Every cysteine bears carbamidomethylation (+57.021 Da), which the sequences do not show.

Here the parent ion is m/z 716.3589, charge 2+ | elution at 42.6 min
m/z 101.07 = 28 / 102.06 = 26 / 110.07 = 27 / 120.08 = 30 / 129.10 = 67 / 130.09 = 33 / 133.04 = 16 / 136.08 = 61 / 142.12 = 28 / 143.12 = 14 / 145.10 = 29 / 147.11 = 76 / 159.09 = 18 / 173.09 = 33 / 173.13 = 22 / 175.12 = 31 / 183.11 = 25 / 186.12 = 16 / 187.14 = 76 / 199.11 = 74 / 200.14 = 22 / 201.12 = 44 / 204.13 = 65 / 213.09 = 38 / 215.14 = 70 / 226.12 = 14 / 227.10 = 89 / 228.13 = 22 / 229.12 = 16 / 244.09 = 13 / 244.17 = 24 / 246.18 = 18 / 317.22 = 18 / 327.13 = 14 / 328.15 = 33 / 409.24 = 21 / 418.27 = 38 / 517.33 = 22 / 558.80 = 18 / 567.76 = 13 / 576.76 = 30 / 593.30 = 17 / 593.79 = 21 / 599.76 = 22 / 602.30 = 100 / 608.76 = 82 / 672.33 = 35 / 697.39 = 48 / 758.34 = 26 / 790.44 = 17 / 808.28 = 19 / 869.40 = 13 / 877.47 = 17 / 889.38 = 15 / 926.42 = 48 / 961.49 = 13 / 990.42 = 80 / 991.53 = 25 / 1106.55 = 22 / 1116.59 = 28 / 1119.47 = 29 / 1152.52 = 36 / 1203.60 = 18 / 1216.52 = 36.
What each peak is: 147.11 is y1 +K, 204.13 is y2 +G, 317.22 is y3 +I, 418.27 is y4 +T, 517.33 is y5 +V, 790.44 is y7 +CI, 877.47 is y8 +S, 991.53 is y9 +N, 1106.55 is y10 +D, 1203.60 is y11 +P, 602.30 is y11^2, 229.12 is b2 +LD, 129.10 is y1-H2O, 130.09 is y1-NH3, 186.12 is y2-H2O, 593.30 is y11-H2O^2, 593.79 is y11-NH3^2, 201.12 is a2, 327.13 is internal PDN, 133.04 is imm. C(cam)
Call: LDPDNSCIVTIGK - secure
Modifications: only the fixed ones
Chemical formula: C60H102N16O22S
Mass error: -3.0 ppm
Matched intensity: 31%
Backbone bonds with an ion: 10 of 12
Source protein: receptor protein-tyrosine kinase (LOC116300137, A0A6P8IBQ2)
Measured neutral mass: 1430.703 Da

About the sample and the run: The specimen is from Actinia fragacea. Experimental condition: extract: SDT buffer protein extract, trypsin digest. Proteolytic enzyme: trypsin. The peptides were measured on Q Exactive HF.